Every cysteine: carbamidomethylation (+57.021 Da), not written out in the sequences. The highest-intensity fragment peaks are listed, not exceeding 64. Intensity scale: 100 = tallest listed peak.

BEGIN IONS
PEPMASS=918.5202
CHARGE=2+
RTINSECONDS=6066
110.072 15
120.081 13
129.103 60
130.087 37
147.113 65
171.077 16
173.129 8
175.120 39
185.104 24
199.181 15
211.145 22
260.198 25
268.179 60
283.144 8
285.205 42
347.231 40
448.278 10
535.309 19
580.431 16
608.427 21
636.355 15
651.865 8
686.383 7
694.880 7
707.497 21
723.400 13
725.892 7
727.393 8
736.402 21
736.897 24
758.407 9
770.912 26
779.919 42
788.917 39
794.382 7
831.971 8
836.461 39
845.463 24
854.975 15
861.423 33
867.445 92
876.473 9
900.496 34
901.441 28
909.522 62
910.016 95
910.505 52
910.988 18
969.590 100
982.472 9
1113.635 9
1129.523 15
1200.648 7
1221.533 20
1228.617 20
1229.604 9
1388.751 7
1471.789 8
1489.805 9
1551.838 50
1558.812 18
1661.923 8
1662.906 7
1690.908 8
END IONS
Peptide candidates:
1) KRPLIVFDGSSTSTSIK: high
Modified residues: none; Elemental formula: C81H138N22O26; Mass error: +5.8 ppm; Share of listed intensity explained: 73%; Bond coverage: 12 of 16; Protein match: Ashwin (C2orf49, Q9BVC5); Protein positions: 98-114; Measured neutral mass: 1835.026 Da; Residues whose order the peaks leave open: K1-R2, P3-I5, G9-S10
Explained peaks: immonium F (120.081), y(1)-H2O (129.103), y(1)-NH3 (130.087), y(1) (147.113), internal-PL (211.145), y(2) (260.198), b(2)-NH3 (268.179), b(2) (285.205), y(3) (347.231), y(4) (448.278), y(5) (535.309), a(5) (580.431), b(5) (608.427), y(6) (636.355), b(13)++ (694.880), b(6) (707.497), y(7) (723.400), b(14)-H2O++ (736.402), b(14)-NH3++ (736.897), b(15)-H2O++ (779.919), b(15)++ (788.917), b(16)-H2O++ (836.461), b(16)++ (845.463), y(9) (867.445), precursor-H2O++ (909.522), precursor-NH3++ (910.016), b(8) (969.590), y(10) (982.472), b(10) (1113.635), y(11) (1129.523), y(12) (1228.617), b(13) (1388.751), b(14)-H2O (1471.789), b(14) (1489.805), y(15) (1551.838), b(15)-H2O (1558.812), y(16)-NH3 (1690.908)

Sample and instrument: Sample organism: Homo sapiens. Recorded for this sample: material: cell line; strain: IOSE397. Proteolytic enzyme: trypsin. Fragmented using HCD.